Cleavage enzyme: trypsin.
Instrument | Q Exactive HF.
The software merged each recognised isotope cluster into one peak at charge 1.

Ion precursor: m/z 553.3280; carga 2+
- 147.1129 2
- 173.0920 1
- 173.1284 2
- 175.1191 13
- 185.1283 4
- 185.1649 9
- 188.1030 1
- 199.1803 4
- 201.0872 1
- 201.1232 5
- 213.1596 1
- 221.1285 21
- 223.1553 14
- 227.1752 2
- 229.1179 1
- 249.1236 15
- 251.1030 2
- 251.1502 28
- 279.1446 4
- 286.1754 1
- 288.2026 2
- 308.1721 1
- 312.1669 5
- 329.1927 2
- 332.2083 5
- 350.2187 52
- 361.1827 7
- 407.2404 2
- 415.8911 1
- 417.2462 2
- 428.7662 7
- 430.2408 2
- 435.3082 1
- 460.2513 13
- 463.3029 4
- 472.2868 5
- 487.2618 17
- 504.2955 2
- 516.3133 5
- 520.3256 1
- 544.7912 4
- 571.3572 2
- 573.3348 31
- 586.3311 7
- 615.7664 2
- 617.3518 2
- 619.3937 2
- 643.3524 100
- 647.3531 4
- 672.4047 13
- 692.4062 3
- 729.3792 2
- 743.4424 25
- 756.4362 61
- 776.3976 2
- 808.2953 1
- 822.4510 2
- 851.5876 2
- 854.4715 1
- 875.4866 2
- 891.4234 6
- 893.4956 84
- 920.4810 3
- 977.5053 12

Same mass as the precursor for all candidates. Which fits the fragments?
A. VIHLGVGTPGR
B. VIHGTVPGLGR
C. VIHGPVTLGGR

A.

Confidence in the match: confident
Assignments: 175.1191 [y1] | 185.1649 [a2] | 213.1596 [b2] | 223.1553 [IH-CO internal] | 251.1502 [IH internal] | 308.1721 [HLG internal] | 312.1669 [y3-NH3] | 329.1927 [y3] | 332.2083 [b3-H2O] | 350.2187 [b3] | 407.2404 [HLGV internal] | 430.2408 [y4] | 435.3082 [a4] | 463.3029 [b4] | 487.2618 [y5] | 520.3256 [b5] | 586.3311 [y6] | 619.3937 [b6] | 643.3524 [y7] | 756.4362 [y8] | 875.4866 [y9-H2O] | 893.4956 [y9]